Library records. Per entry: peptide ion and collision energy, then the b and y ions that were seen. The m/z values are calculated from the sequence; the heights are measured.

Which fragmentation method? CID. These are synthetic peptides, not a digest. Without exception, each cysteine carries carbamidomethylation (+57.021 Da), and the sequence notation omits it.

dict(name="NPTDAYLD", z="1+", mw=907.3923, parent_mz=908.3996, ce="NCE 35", masses=[410.192,428.178,481.229,499.215,596.256,662.278,697.304,775.362,794.357], heights=[20,80,20,200,10,689,30,999,130], label=["y3","b4","y4","b5","y5","b6","y6","b7","y7"])

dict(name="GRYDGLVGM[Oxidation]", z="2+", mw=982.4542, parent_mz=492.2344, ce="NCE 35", masses=[166.053,223.075,322.143,377.193,409.711,435.227,463.724,549.242,662.326,761.394,770.339,818.416], heights=[130,549,310,20,10,10,10,10,430,999,10,200], label=["y1","y2","y3","b3","b8++","y4","y8++","b5","b6","b7","y7","b8"])

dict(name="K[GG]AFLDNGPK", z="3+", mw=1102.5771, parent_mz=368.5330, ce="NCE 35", masses=[147.113,157.595,208.119,231.129,244.166,265.632,287.671,301.187,314.182,322.174,345.184,395.708,402.206,415.230,430.717,461.251,479.243,530.257,574.335,643.341,689.362,790.409], heights=[70,20,60,240,60,180,240,100,809,729,170,999,80,410,70,769,50,949,40,599,20,30], label=["y1","b2++","y4++","b3++","y2","y5++","b4++","y3","b2","y6++","b5++","y7++","b6++","y4","b7++","b3","b8++","y5","b4","y6","b5","y7"])

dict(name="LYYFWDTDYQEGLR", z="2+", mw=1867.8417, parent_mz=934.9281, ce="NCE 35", masses=[277.155,288.203,345.224,440.218,474.267,587.286,602.326,641.789,715.323,765.389,773.366,796.854,878.386,880.416,888.393,981.464,989.440,1096.491,1104.467,1267.531,1282.570,1395.589,1429.638,1524.632,1581.653,1592.702,1694.737], heights=[60,20,110,230,220,130,240,60,70,300,380,739,90,320,260,410,110,999,150,110,849,100,350,110,30,110,120], label=["b2","y2","y3","b3","y4","b4","y5","y10++","y11++","y6","b5","y12++","y13++","y7","b6","y8","b7","y9","b8","b9","y10","b10","y11","b11","b12","y12","b13"])

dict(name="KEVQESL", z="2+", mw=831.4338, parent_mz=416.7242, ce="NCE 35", masses=[132.102,219.134,243.140,258.145,307.661,348.177,351.177,357.213,476.235,485.272,575.304,614.314,701.346,704.346], heights=[303,348,34,56,22,258,270,314,270,393,101,561,999,22], label=["y1","y2","b4++","b2","b5++","y3","b6++","b3","y4","b4","y5","b5","b6","y6"])

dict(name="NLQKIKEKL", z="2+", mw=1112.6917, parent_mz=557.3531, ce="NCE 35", masses=[228.134,260.197,356.193,379.760,389.239,427.758,443.790,484.288,491.806,500.332,517.334,597.372,630.419,725.467,758.513,854.509,886.572,982.604], heights=[40,50,70,10,40,20,70,70,999,330,120,80,80,60,90,100,80,60], label=["b2","y2","b3","y6++","y3","b7++","y7++","b4","b8++","y8++","y4","b5","y5","b6","y6","b7","y7","b8"])

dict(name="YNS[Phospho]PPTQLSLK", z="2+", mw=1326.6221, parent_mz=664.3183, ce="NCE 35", masses=[260.197,278.114,294.689,347.229,393.740,442.266,445.112,460.313,525.765,542.165,582.787,588.372,639.217,689.419,740.265,786.472,883.525,981.408,1050.523,1068.440,1164.566,1181.524], heights=[60,320,10,350,10,180,480,140,20,20,40,70,40,80,20,100,999,20,210,30,20,30], label=["y2","b2","y5++","y3","y7++","y8++","b3","y4","y9++","b4","y10++","y5","b5","y6","b6","y7","y8","b8","y9","b9","y10","b10"])

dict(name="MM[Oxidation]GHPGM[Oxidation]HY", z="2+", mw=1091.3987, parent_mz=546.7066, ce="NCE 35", masses=[182.081,262.102,279.083,319.140,336.105,379.158,407.669,456.170,466.175,473.164,481.186,523.197,570.216,620.250,627.238,757.309,774.273,814.330,911.332,961.365], heights=[40,40,80,90,40,40,70,629,30,709,170,140,30,999,40,50,100,400,50,40], label=["y1","y4++","b2","y2","b3","y6++","y7++","b8++","y3","b4","y8++","y4","b5","y5","b6","y6","b7","y7","b8","y8"])

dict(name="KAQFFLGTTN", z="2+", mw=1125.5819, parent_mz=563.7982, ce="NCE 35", masses=[200.139,234.108,311.671,328.198,335.156,368.213,392.178,396.724,447.248,475.266,497.771,505.262,622.335,652.330,735.419,792.440,799.398,893.488,927.457,994.536,998.494], heights=[20,90,40,160,30,10,260,10,80,360,200,290,440,150,999,110,170,300,50,240,10], label=["b2","y2","b5++","b3","y3","b6++","y4","b7++","b8++","b4","b9++","y5","b5","y6","b6","b7","y7","b8","y8","b9","y9"])

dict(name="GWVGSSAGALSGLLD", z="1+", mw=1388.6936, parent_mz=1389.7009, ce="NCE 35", masses=[574.262,617.350,688.388,745.409,773.358,816.446,886.442,903.478,973.474,990.510,1030.495,1047.532,1143.579,1146.600,1256.663,1332.679], heights=[20,90,30,120,180,90,160,80,180,80,160,240,769,210,999,50], label=["b6","y6","y7","y8","b9","y9","b10","y10","b11","y11","b12","y12","b13","y13","b14","y14"])

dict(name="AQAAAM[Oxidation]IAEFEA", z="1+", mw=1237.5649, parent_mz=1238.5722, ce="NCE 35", masses=[560.250,673.334,679.330,744.371,826.365,873.413,897.402,1020.482,1039.476,1149.525], heights=[20,140,30,130,50,370,20,679,50,999], label=["b6","b7","y6","b8","y7","b9","y8","b10","y10","b11"])